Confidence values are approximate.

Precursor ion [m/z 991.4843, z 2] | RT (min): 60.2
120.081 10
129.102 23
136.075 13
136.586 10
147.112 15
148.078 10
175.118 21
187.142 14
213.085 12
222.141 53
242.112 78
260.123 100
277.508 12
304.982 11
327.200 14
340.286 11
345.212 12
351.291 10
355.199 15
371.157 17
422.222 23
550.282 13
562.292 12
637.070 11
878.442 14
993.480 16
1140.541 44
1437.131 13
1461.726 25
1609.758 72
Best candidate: TGTLPDGTVFDTNIQTSSK
Certainty: fairly high
Molecular formula: C84H136N22O33; Monoisotopic mass: 1980.9640 Da; Precursor error: -5.0 ppm; Backbone bonds with an ion: 7 of 18; Protein match: Peptidyl-prolyl cis-trans isomerase FKBP3 (Fkbp3, Q62446); Precursor neutral mass: 1980.954 Da; Specificity: one end was not made by the enzyme; Residues the ladder does not order: T1-T3, P5-V9, D11-I14, T16-S18
Assigned peaks: 147.11 = y1 | 422.22 = y4 | 550.28 = y5 | 993.48 = y9 | 1140.54 = y10 | 1609.76 = y15 | 260.12 = b3 | 129.10 = y1-H2O | 242.11 = b3-H2O | 355.20 = b4-H2O | 213.09 = internal PD | 120.08 = imm. F

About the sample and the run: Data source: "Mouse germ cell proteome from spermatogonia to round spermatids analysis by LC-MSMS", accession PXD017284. The sample analysed here came from Mus musculus. Recorded for this sample: material: male germ cells; fraction: fraction 2. Cleavage enzyme: trypsin. Spectra were acquired by HCD fragmentation; the instrument was Q Exactive HF.